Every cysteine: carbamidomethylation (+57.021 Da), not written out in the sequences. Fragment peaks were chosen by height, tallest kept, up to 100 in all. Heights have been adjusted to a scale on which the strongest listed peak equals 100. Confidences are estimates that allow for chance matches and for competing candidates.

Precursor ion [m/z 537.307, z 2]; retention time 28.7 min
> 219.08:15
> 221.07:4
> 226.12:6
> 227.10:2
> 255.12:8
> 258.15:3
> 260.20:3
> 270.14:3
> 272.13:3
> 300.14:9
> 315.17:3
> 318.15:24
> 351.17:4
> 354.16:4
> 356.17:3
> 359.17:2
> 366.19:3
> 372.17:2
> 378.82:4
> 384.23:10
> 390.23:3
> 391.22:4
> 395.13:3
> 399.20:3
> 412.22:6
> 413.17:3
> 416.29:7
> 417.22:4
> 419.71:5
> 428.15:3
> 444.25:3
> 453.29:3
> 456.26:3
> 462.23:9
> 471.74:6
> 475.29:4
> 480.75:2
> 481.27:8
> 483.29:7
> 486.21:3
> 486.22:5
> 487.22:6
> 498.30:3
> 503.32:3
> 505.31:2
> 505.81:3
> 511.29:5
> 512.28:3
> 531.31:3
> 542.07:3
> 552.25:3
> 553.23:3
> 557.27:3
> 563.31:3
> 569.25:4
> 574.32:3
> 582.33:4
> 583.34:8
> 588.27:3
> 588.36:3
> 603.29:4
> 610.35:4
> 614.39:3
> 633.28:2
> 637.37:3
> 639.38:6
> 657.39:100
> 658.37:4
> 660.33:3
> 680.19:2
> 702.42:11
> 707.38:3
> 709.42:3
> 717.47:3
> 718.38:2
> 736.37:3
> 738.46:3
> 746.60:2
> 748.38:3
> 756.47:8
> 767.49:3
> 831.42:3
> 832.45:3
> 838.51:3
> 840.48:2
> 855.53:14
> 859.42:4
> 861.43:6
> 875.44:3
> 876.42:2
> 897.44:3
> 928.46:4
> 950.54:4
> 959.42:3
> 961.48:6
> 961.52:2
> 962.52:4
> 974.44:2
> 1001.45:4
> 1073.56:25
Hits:
#1 AM[Oxidation]VVPGSGLVK (prob. 99%)
Elemental formula: C47H84N12O14S
Monoisotopic mass: 1072.5951 Da
Intensity explained: 40%
Backbone bonds with an ion: 5 of 10
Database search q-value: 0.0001
Source protein: 3-isopropylmalate dehydratase large subunit (leuC, B8GY66)
Position in protein: 381-391
Neutral mass: 1072.599 Da
Order not shown by the fragments: A1-M2, P5-G6, G8-K11
Marked peaks: 219.08 (b2) | 258.15 (internal-SGL) | 300.14 (b3-H2O) | 315.17 (internal-GSGL) | 318.15 (b3) | 399.20 (b4-H2O) | 412.22 (internal-PGSGL) | 416.29 (y4) | 417.22 (b4) | 503.32 (y5) | 505.31 (prec-CH4SO^2+) | 505.81 (prec-CH4SO^2+ isotope) | 511.29 (internal-PGSGLV) | 639.38 (y7-H2O) | 657.39 (y7) | 738.46 (y8-H2O) | 756.47 (y8) | 838.51 (y9-NH3) | 855.53 (y9)

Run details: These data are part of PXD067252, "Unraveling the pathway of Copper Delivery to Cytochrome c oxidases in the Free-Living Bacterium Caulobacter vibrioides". The material is from Caulobacter vibrioides NA1000. Sample details: strain: NA1000; material: whole cells. The peptides come from proteins digested with trypsin. The data come from timsTOF Pro.